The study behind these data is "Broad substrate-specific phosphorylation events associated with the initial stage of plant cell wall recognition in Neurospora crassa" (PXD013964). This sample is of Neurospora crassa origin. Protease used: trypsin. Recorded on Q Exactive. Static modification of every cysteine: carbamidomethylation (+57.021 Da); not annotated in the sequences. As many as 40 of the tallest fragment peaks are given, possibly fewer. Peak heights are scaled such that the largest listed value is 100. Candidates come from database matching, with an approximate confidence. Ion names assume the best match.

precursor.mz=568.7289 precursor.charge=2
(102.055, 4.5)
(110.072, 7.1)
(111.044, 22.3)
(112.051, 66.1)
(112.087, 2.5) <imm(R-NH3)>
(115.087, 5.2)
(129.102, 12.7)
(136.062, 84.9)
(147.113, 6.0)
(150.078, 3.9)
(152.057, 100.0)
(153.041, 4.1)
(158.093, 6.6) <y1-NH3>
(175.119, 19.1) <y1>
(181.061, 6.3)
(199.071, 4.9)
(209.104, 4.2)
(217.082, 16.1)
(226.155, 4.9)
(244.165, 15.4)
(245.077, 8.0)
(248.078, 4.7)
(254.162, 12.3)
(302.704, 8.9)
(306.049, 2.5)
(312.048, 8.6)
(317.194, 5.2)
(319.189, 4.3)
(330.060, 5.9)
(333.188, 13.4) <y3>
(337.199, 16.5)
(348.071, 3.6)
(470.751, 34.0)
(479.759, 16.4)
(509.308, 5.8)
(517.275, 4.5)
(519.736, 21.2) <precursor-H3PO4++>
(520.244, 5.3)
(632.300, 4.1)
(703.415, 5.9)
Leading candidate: S[Phospho]RS[Phospho]VVDSAR
Confidence: fairly high, 90%
PTMs: phosphorylation on S1 and phosphorylation on S3 | Formula: C38H71N15O21P2 | Calculated mass: 1135.4424 Da | Precursor error: +0.7 ppm | Bonds covered: 2 of 8 | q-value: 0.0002 | From protein: DUF3824 domain-containing protein (NCU02718, V5IPA8) | Position in protein: 420-428 | Neutral mass: 1135.443 Da